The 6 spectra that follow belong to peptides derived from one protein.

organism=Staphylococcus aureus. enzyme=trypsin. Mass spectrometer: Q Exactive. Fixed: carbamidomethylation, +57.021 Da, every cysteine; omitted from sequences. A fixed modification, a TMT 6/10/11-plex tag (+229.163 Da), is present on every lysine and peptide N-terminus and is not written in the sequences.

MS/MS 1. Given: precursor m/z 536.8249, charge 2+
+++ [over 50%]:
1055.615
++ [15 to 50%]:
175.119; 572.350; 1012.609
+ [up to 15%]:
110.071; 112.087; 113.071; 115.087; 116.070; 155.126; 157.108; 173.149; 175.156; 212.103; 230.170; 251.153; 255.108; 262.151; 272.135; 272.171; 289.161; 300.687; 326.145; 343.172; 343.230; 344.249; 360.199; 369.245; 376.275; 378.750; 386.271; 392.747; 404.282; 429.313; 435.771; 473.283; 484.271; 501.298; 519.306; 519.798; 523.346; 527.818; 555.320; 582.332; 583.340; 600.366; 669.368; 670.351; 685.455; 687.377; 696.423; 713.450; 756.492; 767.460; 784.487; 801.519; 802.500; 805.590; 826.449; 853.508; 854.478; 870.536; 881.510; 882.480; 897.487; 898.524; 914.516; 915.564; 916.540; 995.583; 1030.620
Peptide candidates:
* RDVLANR (prob. 99%)
Annotation: 112.087: imm(R-NH3); 157.108: y1-H2O; 175.119: y1; 230.170: tag ion; 272.135: y2-NH3; 289.161: y2; 343.172: y3-NH3; 360.199: y3; 386.271: b1; 392.747: b5++; 473.283: y4; 484.271: b2-NH3; 501.298: b2; 527.818: parent-H2O++; 555.320: y5-NH3; 572.350: y5; 583.340: b3-NH3; 600.366: b3; 669.368: y6-H2O; 670.351: y6-NH3; 685.455: a4; 687.377: y6; 696.423: b4-NH3; 713.450: b4; 756.492: a5; 767.460: b5-NH3; 784.487: b5; 870.536: a6; 881.510: b6-NH3; 898.524: b6

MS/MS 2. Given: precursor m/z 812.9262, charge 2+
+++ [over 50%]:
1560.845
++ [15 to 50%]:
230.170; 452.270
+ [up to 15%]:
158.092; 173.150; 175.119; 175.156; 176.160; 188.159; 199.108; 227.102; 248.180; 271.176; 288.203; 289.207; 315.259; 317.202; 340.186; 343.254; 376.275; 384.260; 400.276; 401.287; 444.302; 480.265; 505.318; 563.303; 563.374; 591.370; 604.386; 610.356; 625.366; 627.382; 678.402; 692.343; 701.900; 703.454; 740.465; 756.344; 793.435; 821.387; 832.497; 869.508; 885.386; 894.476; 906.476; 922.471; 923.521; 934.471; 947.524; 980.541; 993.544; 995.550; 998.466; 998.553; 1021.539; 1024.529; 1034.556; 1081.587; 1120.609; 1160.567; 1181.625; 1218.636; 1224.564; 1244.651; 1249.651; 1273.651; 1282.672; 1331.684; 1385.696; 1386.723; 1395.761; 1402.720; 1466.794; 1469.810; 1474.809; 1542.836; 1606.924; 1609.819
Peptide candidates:
* SYM[Oxidation]EEIPELIR (prob. 99%)
Annotation: 158.092: y1-NH3; 175.119: y1; 230.170: tag ion; 271.176: y2-NH3; 288.203: y2; 289.207: a1; 317.202: b1; 340.186: int EIP; 384.260: y3-NH3; 401.287: y3; 452.270: a2; 480.265: b2; 563.303: b3-CH4SO; 610.356: y5-NH3; 627.382: y5; 692.343: b4-CH4SO; 740.465: y6; 756.344: b4; 821.387: b5-CH4SO; 869.508: y7; 885.386: b5; 934.471: b6-CH4SO; 980.541: y8-H2O; 998.466: b6; 998.553: y8; 1081.587: y9-CH4SO; 1160.567: b8-CH4SO; 1224.564: b8; 1244.651: y10-CH4SO; 1273.651: b9-CH4SO

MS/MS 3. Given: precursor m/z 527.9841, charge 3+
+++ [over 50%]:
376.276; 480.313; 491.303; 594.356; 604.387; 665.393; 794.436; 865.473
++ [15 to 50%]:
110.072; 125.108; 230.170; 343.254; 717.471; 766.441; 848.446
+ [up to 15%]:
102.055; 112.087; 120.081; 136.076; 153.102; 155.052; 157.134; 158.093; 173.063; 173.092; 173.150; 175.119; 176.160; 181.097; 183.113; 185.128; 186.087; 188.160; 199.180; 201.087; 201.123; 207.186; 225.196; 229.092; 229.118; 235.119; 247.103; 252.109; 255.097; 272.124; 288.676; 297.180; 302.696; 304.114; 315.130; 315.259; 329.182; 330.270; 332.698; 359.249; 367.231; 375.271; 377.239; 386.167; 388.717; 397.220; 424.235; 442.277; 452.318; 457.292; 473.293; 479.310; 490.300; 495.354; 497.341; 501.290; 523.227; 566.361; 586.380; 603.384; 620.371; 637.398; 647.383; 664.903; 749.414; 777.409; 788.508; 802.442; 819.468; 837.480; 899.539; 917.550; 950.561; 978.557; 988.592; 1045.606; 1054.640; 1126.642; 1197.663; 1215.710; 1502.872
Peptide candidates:
* IHNAEALLDK (prob. 99%)
Annotation: 102.055: imm(E); 110.072: imm(H); 157.134: int AL-CO; 158.093: int NA-CO; 173.092: int AE-CO; 185.128: int AL; 186.087: int NA; 201.087: int AE; 201.123: int LD-CO; 229.118: int LD; 230.170: tag ion; 252.109: int HN; 272.124: int AEA; 288.676: b3-H2O++; 302.696: y3++; 315.130: int NAE; 315.259: a1; 343.254: b1; 359.249: y1-NH3; 376.276: y1; 386.167: int NAEA; 388.717: b5-H2O++; 424.235: b6-H2O++; 452.318: a2; 473.293: y2-H2O; 480.313: b2; 491.303: y2; 566.361: a3; 586.380: y3-H2O; 594.356: b3; 604.387: y3; 637.398: a4; 647.383: b4-H2O; 665.393: b4; 717.471: y4; 766.441: a5; 777.409: b5-NH3; 788.508: y5; 794.436: b5; 837.480: a6; 848.446: b6-NH3; 865.473: b6; 899.539: y6-H2O; 917.550: y6; 950.561: a7; 978.557: b7; 988.592: y7

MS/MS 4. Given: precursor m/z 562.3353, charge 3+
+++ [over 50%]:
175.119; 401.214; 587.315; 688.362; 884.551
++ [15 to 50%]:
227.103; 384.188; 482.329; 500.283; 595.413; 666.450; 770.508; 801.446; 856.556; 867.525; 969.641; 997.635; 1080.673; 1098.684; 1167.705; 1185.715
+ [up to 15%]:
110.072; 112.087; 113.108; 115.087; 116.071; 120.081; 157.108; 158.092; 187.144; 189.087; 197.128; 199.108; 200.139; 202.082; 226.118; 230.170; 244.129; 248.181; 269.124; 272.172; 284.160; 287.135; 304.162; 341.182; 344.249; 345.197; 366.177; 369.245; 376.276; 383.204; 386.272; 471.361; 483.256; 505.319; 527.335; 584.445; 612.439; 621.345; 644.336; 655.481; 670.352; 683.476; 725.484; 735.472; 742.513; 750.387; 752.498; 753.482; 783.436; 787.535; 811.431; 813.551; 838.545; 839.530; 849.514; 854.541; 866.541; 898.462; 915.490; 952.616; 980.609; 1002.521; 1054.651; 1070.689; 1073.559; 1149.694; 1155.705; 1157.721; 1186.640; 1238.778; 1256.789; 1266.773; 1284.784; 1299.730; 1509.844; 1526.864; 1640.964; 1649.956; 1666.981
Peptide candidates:
* RLLASNLTSVPER (prob. 99%)
Annotation: 112.087: imm(R-NH3); 157.108: y1-H2O; 158.092: y1-NH3; 175.119: y1; 189.087: int TS; 197.128: int VP; 199.108: int PE-CO; 202.082: int SN; 227.103: int PE; 230.170: tag ion; 284.160: int SVP; 287.135: y2-NH3; 304.162: y2; 383.204: y3-H2O; 384.188: y3-NH3; 386.272: b1; 401.214: y3; 471.361: a2; 482.329: b2-NH3; 483.256: y4-NH3; 500.283: y4; 584.445: a3; 587.315: y5; 595.413: b3-NH3; 612.439: b3; 655.481: a4; 666.450: b4-NH3; 670.352: y6-H2O; 683.476: b4; 688.362: y6; 742.513: a5; 752.498: b5-H2O; 753.482: b5-NH3; 770.508: b5; 783.436: y7-H2O; 801.446: y7; 856.556: a6; 866.541: b6-H2O; 867.525: b6-NH3; 884.551: b6; 898.462: y8-NH3; 915.490: y8; 969.641: a7; 980.609: b7-NH3; 997.635: b7; 1002.521: y9; 1070.689: a8; 1073.559: y10; 1080.673: b8-H2O; 1098.684: b8; 1157.721: a9; 1167.705: b9-H2O; 1185.715: b9; 1186.640: y11; 1256.789: a10; 1266.773: b10-H2O; 1284.784: b10; 1299.730: y12

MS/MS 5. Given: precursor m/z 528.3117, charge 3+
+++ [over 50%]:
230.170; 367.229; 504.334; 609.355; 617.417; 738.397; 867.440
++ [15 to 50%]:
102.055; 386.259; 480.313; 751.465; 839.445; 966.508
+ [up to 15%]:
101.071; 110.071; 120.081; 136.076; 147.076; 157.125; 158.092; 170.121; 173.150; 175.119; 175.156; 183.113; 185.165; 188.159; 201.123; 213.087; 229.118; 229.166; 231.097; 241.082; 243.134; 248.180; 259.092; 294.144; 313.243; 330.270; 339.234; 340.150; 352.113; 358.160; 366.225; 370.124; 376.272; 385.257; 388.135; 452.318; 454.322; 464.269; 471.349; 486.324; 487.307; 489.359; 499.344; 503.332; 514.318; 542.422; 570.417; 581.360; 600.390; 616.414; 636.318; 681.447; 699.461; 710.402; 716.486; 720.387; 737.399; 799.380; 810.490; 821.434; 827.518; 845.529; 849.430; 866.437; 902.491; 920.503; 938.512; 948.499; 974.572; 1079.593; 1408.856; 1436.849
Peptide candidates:
* HIEEEVIKQ (prob. 99%)
Annotation: 101.071: imm(Q); 102.055: imm(E); 110.071: imm(H); 147.076: y1; 201.123: int EV-CO; 229.118: int EV; 230.170: tag ion; 231.097: int EE-CO; 241.082: int EE-H2O; 243.134: int IE; 259.092: int EE; 339.234: a1; 340.150: int EEV-H2O; 358.160: int EEV; 367.229: b1; 370.124: int EEE-H2O; 388.135: int EEE; 452.318: a2; 471.349: int IK; 480.313: b2; 486.324: y2-H2O; 487.307: y2-NH3; 504.334: y2; 570.417: int VIK; 581.360: a3; 600.390: y3-NH3; 609.355: b3; 617.417: y3; 699.461: y4-NH3; 710.402: a4; 716.486: y4; 720.387: b4-H2O; 738.397: b4; 827.518: y5-H2O; 839.445: a5; 845.529: y5; 849.430: b5-H2O; 867.440: b5; 938.512: a6; 948.499: b6-H2O; 966.508: b6; 974.572: y6; 1079.593: b7; 1408.856: a8; 1436.849: b8

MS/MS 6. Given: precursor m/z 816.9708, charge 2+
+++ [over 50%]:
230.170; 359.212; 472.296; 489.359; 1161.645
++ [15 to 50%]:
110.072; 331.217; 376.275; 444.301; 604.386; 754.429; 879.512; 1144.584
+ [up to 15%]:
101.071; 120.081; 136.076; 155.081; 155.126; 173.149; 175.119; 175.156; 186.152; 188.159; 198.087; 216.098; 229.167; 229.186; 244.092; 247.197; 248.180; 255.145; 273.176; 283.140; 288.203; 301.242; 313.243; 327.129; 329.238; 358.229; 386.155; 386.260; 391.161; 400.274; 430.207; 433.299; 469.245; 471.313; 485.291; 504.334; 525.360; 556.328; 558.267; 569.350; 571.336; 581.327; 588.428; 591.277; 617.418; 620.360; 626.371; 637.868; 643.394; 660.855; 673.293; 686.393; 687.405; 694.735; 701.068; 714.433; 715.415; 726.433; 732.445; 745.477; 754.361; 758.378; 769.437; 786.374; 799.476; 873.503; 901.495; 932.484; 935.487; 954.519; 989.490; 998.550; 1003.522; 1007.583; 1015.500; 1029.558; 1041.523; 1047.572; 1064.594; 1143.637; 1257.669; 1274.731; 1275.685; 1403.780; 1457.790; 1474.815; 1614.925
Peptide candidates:
* ELPGQFQDLK (prob. 99%)
Annotation: 101.071: imm(Q); 120.081: imm(F); 155.081: int PG; 216.098: int QD-CO; 230.170: tag ion; 244.092: int QD; 283.140: int PGQ; 331.217: a1; 359.212: b1; 376.275: y1; 391.161: int FQD; 430.207: int PGQF; 444.301: a2; 472.296: b2; 489.359: y2; 558.267: int PGQFQ; 569.350: b3; 581.327: y8++; 604.386: y3; 626.371: b4; 637.868: y9++; 673.293: int PGQFQD; 714.433: y4-H2O; 715.415: y4-NH3; 726.433: a5; 732.445: y4; 754.429: b5; 873.503: a6; 879.512: y5; 901.495: b6; 1029.558: b7; 1047.572: y7-NH3; 1064.594: y7; 1143.637: y8-H2O; 1144.584: b8; 1161.645: y8; 1257.669: b9; 1274.731: y9

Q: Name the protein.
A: Septation ring formation regulator EzrA (ezrA, P64002).

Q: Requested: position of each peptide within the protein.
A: IHNAEALLDK (88-97), RDVLANR (154-160), SYMEEIPELIR (212-222), ELPGQFQDLK (227-236), RLLASNLTSVPER (433-445), HIEEEVIKQ (556-564).

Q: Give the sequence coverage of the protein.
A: 11% coverage, from 60 of 564 residues.